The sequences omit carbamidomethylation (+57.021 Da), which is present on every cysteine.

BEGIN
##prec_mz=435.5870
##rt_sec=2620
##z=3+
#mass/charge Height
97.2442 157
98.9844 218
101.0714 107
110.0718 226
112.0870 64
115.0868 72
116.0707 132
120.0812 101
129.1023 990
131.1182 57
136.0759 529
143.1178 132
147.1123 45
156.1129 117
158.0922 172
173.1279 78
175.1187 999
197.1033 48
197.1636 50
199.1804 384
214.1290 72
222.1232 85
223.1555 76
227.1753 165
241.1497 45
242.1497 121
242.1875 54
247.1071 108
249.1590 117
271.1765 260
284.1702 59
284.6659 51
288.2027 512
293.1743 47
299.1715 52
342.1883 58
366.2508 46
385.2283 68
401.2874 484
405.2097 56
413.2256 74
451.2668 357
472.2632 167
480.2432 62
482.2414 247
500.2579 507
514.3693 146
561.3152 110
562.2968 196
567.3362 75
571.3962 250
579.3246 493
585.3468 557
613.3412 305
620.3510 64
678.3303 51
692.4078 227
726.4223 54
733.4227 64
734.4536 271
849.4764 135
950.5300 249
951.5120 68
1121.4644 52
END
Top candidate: GRQASILQYLR
Conf.: near certain
Mods: none
Chemical formula: C57H97N19O16
Calculated mass: 1303.7361 Da
Intensity explained: 53%
Bonds covered: 9 of 10
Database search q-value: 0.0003
Observed mass: 1303.739 Da
Order not fixed by the main ion series: G1-R2
Assigned peaks: 101.0714 imm. Q, 112.0870 imm. R-NH3, 136.0759 imm. Y, 158.0922 y1-NH3, 175.1187 y1, 197.1033 b2-NH3, 214.1290 b2, 242.1497 internal-LQ, 271.1765 y2-NH3, 288.2027 y2, 342.1883 b3, 385.2283 a4, 405.2097 internal-LQY, 413.2256 b4, 451.2668 y3, 472.2632 a5, 482.2414 b5-H2O, 500.2579 b5, 561.3152 y4-H2O, 562.2968 y4-NH3, 579.3246 y4, 585.3468 a6, 613.3412 b6, 692.4078 y5, 726.4223 b7
Likely interfering peptide: IIKTDYGLLIR (3+, m/z 435.60): 227.1753 b2, 401.2874 y3, 514.3693 y4, 571.3962 y5, 734.4536 y6, 849.4764 y7, 950.5300 y8

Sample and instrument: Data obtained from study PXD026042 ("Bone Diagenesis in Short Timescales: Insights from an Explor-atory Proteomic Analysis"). Sample origin: Rattus rattus. Sample conditions: material: limb bone; extract: acid-insoluble guanidine hydrochloride extract. Digestion enzyme: trypsin. Spectra were acquired on Q Exactive HF.